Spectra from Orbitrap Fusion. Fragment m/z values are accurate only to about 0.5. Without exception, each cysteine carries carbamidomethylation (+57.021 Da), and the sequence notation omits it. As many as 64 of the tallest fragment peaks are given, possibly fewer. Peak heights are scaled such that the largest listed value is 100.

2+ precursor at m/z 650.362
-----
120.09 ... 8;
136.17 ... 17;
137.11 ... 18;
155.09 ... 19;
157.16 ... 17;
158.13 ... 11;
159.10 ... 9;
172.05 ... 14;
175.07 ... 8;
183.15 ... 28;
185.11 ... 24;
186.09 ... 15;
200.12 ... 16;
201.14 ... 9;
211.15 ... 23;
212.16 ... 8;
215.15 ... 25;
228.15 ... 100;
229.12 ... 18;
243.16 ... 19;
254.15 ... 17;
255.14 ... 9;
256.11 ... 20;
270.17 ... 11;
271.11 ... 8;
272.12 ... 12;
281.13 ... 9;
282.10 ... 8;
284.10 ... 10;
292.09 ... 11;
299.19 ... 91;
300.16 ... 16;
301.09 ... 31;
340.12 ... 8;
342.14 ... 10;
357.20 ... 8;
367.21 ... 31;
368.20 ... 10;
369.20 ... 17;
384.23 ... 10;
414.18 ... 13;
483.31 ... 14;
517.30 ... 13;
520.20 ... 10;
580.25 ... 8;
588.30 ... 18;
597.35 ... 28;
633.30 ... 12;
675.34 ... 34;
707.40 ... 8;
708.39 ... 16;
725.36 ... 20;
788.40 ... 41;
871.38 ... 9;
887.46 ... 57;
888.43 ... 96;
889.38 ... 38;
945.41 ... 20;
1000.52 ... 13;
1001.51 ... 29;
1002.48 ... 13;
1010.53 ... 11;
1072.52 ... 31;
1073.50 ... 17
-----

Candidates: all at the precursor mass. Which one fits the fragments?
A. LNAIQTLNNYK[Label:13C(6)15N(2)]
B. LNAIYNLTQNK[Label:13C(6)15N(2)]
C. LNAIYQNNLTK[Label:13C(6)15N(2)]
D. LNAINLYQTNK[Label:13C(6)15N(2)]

Best fit: C

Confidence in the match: confident, 99%
Peak labels:
| m/z | ion |
|---|---|
| 155.09 | y1 |
| 256.11 | y2 |
| 369.20 | y3 |
| 483.31 | y4 |
| 597.35 | y5 |
| 725.36 | y6 |
| 888.43 | y7 |
| 1001.51 | y8 |
| 1072.52 | y9 |
| 228.15 | b2 |
| 137.11 | y1-H2O |
| 580.25 | y5-NH3 |
| 707.40 | y6-H2O |
| 708.39 | y6-NH3 |
| 871.38 | y7-NH3 |
| 211.15 | b2-NH3 |
| 281.13 | b3-H2O |
| 200.12 | a2 |
| 384.23 | a4 |
| 299.19 | b3 or y5 2+ |
| 136.17 | immonium Y |
| 889.38 | y7 M+1 |
| 1002.48 | y8 M+1 |
| 1073.50 | y9 M+1 |